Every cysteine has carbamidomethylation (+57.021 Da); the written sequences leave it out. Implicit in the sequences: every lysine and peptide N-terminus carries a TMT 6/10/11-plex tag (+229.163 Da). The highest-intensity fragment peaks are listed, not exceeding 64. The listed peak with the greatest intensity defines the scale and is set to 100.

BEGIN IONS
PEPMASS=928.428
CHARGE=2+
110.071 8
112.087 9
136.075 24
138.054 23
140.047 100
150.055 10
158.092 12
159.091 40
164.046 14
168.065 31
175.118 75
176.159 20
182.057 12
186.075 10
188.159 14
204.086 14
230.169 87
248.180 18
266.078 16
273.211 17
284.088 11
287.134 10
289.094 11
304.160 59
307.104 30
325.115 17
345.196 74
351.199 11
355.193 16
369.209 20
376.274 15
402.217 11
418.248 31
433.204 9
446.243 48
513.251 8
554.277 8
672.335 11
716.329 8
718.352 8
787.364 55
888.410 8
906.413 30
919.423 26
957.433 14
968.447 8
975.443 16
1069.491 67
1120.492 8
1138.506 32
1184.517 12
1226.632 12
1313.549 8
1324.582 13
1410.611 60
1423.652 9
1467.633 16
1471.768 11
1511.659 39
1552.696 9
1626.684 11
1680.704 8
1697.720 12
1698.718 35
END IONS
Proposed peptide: DTPEDTSYWVEER
Certainty: 99%
Monoisotopic mass: 1854.8475 Da | Cleavages seen: 12 of 12 | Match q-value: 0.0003 | Protein: TIR domain-containing protein (NEMVEDRAFT_v1g243976, A7SAI7) | Protein's organism: Nematostella vectensis | Observed mass: 1854.841 Da | Residues whose order the peaks leave open: none
Fragment annotation:
| m/z | ion |
|---|---|
| 112.087 | immonium R-NH3 |
| 136.075 | immonium Y |
| 158.092 | y1-NH3+ |
| 159.091 | immonium W |
| 175.118 | y1+ |
| 230.169 | intact tag |
| 287.134 | y2-NH3+ |
| 304.160 | y2+ |
| 345.196 | b1+ |
| 418.248 | a2+ |
| 433.204 | y3+ |
| 446.243 | b2+ |
| 672.335 | b4+ |
| 718.352 | y5+ |
| 787.364 | b5+ |
| 888.410 | b6+ |
| 919.423 | precursor-H2O++ |
| 957.433 | b7-H2O+ |
| 968.447 | y7+ |
| 975.443 | b7+ |
| 1069.491 | y8+ |
| 1120.492 | b8-H2O+ |
| 1138.506 | b8+ |
| 1184.517 | y9+ |
| 1313.549 | y10+ |
| 1324.582 | b9+ |
| 1410.611 | y11+ |
| 1423.652 | b10+ |
| 1511.659 | y12+ |
| 1552.696 | b11+ |

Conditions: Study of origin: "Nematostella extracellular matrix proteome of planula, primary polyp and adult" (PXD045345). Species sampled: Nematostella vectensis. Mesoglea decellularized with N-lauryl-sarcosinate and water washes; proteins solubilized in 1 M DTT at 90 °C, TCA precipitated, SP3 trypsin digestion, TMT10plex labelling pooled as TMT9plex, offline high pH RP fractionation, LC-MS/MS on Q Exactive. Sample details: material: decellularized mesoglea (extracellular matrix). The enzyme used for digestion was trypsin. The spectra were recorded on Q Exactive.